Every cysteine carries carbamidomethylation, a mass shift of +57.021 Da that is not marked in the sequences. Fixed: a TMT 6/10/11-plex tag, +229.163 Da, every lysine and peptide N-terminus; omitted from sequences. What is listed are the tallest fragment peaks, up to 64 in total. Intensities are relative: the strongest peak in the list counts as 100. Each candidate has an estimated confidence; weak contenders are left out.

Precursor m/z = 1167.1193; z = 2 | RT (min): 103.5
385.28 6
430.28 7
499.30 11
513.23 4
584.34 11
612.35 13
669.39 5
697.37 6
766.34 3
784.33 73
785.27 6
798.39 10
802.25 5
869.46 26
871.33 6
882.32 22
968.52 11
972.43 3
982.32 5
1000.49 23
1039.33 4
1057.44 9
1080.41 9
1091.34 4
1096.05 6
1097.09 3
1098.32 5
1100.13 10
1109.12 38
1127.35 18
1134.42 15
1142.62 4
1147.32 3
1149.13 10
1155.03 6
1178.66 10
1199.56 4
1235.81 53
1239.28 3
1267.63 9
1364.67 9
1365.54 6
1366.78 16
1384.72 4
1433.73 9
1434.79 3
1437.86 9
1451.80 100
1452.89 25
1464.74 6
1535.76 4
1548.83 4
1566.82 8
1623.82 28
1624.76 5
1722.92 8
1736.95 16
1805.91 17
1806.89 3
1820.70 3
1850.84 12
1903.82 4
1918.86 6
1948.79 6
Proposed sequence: SIS(ph)LGDSEGPIVATLAQPLR
Certainty: 80%
Next best: S(ph)ISLGDSEGPIVATLAQPLR (prob. 15%)
The fragments leave the site open.
Source protein: WD repeat-containing protein 62 (WDR62, O43379)
Observed mass: 2332.224 Da
Peak identities (top candidate): 1451.80 is y14, 784.33 is b6-H3PO4 or y15++, 1235.81 is y12, 1623.82 is y16, 869.46 is y8, 1452.89 is y14 13C, 1000.49 is b8-H3PO4, 882.32 is b6, 1127.35 is a9, 1805.91 is y18-H3PO4, 1736.95 is y17, 1366.78 is b12-H3PO4, 612.35 is b4-H3PO4, 1850.84 is b17-H3PO4, 968.52 is y9, 584.34 is y5, 499.30 is b3-H3PO4, 1178.66 is y11, 798.39 is y7, 1364.67 is y13, 1057.44 is b9-H3PO4, 1437.86 is b13-H3PO4, 1080.41 is b8-H2O, 1267.63 is b11-H3PO4, 1433.73 is y14-H2O, 1566.82 is y15, 1722.92 is b16-H3PO4, 430.28 is b2, 871.33 is b7-H3PO4, 1918.86 is y19-H3PO4, 697.37 is y6, 385.28 is y3, 1464.74 is b12, 1948.79 is b17, 1098.32 is b8, 1624.76 is y16 13C, 669.39 is b5-H3PO4, 1535.76 is b13, 1548.83 is y15-H2O, 513.23 is y4, 1903.82 is y18, 1806.89 is y18-H3PO4 13C

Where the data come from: Sample source (organism): Homo sapiens. Conditions of this sample: strain: HEK293T; material: cells; extract: phosphopeptide enrichment (Fe-NTA); fraction: 6. Proteins were digested with trypsin. Data were collected with CID fragmentation on Orbitrap Fusion Lumos. MS2 resolution: low (0.5 m/z tolerance).